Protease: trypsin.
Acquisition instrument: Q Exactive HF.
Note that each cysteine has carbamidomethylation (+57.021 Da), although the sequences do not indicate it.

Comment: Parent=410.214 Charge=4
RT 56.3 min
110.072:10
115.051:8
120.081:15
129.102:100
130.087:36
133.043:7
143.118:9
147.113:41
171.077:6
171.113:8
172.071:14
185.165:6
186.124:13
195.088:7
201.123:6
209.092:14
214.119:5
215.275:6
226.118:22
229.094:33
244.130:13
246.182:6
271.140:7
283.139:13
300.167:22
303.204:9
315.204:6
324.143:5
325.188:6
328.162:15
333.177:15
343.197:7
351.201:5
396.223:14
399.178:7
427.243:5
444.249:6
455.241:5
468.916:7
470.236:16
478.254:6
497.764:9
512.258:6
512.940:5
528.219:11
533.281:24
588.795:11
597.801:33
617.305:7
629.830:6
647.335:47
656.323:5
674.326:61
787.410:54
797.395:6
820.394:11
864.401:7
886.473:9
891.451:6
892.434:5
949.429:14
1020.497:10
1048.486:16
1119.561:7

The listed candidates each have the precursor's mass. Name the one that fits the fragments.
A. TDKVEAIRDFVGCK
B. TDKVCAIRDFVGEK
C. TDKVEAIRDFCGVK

TDKVEAIRDFCGVK, labeled C. Matched b and y ions: 7 for A, 6 for B and 9 for C.

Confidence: 99%
Assignments: 147.113: y1 +K, 246.182: y2 +V, 303.204: y3 +G, 497.764: y8 2+, 533.281: y9 2+ +A, 597.801: y10 2+ +E, 647.335: y11 2+ +V, 512.940: y13 3+ +DK, 444.249: b4, 129.102: y1-H2O, 130.087: y1-NH3, 864.401: y7-NH3, 588.795: y10-H2O 2+, 343.197: int DKV, 120.081: immonium F, 133.043: immonium C(cam)
Probably mixed in: LGGNVLGFHGEK (3+, m/z 409.89): 171.113: b2, 333.177: y3, 470.236: y4, 617.305: y5, 674.326: y6, 787.410: y7